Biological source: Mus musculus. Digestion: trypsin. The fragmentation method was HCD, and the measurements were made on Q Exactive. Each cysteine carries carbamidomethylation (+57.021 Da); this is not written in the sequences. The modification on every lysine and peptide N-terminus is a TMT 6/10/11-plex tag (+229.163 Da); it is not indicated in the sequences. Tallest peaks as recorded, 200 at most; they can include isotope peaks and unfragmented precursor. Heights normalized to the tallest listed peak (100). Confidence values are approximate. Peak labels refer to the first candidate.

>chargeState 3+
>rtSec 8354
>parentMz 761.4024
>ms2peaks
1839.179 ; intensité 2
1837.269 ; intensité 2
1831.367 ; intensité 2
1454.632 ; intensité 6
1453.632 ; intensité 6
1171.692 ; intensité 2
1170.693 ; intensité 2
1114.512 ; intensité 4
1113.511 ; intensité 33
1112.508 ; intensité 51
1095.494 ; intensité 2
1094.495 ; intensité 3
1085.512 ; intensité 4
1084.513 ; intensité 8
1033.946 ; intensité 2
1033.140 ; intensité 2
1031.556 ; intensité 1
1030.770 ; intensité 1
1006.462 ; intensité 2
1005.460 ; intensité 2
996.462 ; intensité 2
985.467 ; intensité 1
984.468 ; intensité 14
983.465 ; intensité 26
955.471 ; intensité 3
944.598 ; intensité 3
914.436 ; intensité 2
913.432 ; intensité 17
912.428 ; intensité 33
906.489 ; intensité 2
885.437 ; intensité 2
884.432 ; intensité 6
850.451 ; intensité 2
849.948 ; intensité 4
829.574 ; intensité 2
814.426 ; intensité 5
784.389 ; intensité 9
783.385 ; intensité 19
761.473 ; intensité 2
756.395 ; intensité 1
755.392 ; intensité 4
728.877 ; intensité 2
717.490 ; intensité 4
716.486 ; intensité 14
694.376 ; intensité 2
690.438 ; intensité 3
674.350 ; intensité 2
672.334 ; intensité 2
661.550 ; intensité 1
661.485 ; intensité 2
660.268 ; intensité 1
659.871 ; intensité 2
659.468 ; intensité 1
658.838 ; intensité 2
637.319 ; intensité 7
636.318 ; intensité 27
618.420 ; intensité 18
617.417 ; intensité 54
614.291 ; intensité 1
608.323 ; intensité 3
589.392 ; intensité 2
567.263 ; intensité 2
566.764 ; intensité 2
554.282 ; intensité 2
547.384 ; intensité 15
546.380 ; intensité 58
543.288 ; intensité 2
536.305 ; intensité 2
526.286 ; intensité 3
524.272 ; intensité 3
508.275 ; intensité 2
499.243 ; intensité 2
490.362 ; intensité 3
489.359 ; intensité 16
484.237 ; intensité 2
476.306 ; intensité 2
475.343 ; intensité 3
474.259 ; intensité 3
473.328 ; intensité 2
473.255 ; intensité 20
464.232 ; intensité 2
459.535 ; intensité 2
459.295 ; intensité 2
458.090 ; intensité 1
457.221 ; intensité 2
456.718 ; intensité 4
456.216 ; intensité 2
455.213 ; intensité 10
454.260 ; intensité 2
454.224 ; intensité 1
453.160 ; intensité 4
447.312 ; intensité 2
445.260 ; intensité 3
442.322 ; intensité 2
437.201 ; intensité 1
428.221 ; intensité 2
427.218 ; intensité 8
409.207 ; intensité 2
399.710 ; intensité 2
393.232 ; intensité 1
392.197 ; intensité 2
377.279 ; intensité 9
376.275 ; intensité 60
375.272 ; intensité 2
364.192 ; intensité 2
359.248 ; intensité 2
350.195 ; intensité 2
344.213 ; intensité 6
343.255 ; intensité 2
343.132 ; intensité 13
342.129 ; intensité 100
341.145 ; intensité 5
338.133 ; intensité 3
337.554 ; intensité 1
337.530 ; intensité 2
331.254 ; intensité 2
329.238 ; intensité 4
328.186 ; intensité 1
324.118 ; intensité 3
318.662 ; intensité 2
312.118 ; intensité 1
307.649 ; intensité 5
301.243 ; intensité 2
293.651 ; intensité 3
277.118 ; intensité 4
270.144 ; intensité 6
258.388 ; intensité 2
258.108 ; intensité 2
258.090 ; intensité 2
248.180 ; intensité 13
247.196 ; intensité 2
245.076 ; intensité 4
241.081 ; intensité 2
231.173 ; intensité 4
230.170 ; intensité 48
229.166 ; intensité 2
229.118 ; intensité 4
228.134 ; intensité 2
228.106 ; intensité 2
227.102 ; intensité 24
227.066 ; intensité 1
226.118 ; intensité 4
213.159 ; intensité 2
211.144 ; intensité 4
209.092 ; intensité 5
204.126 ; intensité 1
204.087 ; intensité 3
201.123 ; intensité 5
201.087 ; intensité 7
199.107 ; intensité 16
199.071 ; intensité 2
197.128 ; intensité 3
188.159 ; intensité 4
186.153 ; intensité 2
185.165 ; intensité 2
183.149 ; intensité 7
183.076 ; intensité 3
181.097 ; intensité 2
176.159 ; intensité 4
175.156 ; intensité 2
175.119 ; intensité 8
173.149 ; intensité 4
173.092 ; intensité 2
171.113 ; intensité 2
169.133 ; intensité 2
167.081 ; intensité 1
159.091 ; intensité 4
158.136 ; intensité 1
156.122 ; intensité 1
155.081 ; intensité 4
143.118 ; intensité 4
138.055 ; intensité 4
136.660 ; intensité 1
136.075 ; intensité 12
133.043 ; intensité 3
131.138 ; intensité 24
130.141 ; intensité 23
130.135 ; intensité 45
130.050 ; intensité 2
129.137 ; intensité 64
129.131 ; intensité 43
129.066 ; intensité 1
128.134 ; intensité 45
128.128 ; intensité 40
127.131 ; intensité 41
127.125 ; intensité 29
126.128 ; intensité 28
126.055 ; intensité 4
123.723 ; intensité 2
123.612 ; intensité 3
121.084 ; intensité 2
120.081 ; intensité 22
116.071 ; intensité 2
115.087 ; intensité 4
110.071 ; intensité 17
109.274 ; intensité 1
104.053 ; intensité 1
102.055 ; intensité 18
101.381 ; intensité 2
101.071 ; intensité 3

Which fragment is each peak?
376.28 y1, 489.36 y2, 546.38 y3, 617.42 y4, 716.49 y5, 829.57 y6, 944.60 y7, 1170.69 y9, 344.21 b1, 473.26 b2, 636.32 b3, 783.39 b4, 912.43 b5, 983.47 b6, 1112.51 b7, 1453.63 b10, 359.25 y1-NH3, 1094.50 b7-H2O, 445.26 a2, 608.32 a3, 884.43 a5, 955.47 a6, 1084.51 a7, 755.39 prec-H2O+++, 101.07 internal-AG-CO, 129.07 internal-AG, 143.12 internal-VA-CO, 171.11 internal-VA, 173.09 internal-EA-CO, 183.08 internal-EA-H2O, 185.17 internal-LV-CO, 199.11 internal-EP-CO, 201.09 internal-EA, 201.12 internal-DL-CO, 209.09 internal-EP-H2O, 213.16 internal-LV, 227.07 internal-ED-H2O, 227.10 internal-EP, 228.13 internal-VAG, 229.12 internal-DL, 245.08 internal-ED, 277.12 internal-FE, 324.12 internal-PED-H2O, 328.19 internal-DLV, 342.13 internal-PED, 455.21 internal-PEDL, 554.28 internal-PEDLV, 102.06 imm. E, 120.08 imm. F, 136.08 imm. Y, 230.17 cleaved tag, 126.13 tag reporter, 127.13 tag reporter, 127.13 tag reporter, 128.13 tag reporter, 128.13 tag reporter, 129.13 tag reporter, 129.14 tag reporter, 130.14 tag reporter, 130.14 tag reporter, 131.14 tag reporter, 121.08 imm. F iso1, 228.11 internal-EP iso1, 231.17 cleaved tag iso1, 343.13 internal-PED iso1, 377.28 y1 iso1, 456.22 internal-PEDL iso1, 474.26 b2 iso1, 490.36 y2 iso1, 547.38 y3 iso1, 618.42 y4 iso1, 637.32 b3 iso1, 717.49 y5 iso1, 784.39 b4 iso1, 885.44 a5 iso1, 913.43 b5 iso1, 914.44 b5 iso2, 984.47 b6 iso1, 985.47 b6 iso2, 1085.51 a7 iso1, 1095.49 b7-H2O iso1, 1113.51 b7 iso1, 1114.51 b7 iso2, 1171.69 y9 iso1, 1454.63 b10 iso1

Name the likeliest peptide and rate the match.
NEYFEAEPEDLVAGIK - high

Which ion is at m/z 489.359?
The signal at m/z 489.359 corresponds to y2, namely the last 2 residues (IK), charge 1+.